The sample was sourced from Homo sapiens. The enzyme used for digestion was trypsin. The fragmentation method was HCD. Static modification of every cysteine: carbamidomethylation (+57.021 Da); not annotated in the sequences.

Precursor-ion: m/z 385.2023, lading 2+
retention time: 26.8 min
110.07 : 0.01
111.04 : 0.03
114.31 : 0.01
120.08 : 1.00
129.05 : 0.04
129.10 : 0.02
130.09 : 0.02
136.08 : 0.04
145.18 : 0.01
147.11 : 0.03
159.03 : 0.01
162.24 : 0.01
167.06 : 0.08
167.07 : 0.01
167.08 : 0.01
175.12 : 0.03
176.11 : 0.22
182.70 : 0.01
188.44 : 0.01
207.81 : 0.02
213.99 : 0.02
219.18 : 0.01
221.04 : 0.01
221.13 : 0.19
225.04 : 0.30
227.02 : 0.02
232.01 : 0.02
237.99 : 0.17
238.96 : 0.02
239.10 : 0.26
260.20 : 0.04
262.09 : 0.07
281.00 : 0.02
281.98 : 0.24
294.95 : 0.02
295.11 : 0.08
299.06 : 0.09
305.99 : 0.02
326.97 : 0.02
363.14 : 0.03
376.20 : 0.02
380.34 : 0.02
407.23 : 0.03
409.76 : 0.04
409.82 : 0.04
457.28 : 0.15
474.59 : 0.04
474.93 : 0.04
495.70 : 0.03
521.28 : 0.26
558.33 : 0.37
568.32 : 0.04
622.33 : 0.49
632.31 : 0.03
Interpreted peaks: y1 (147.11); y2 (260.20); y3 (407.23); y4 (521.28); y5 (622.33); y1-H2O (129.10); y1-NH3 (130.09); y4-CH4SO (457.28); y5-CH4SO (558.33); a2 (221.13); p-H2O++ (376.20); internal NM[+15.9949] (262.09); internal TNM[+15.9949] (363.14); imm F (120.08)
Best candidate: FTNM[+15.9949]LK, probability 99%
Modified residues: oxidation on M4
Mass error: +7.8 ppm
Explained intensity: 55%
Bonds covered: 5 of 5
Protein: Chromatin target of PRMT1 protein (CHTOP, Q9Y3Y2)
Position in protein: 23-28
Protein's organism: Homo sapiens
Precursor neutral mass: 768.390 Da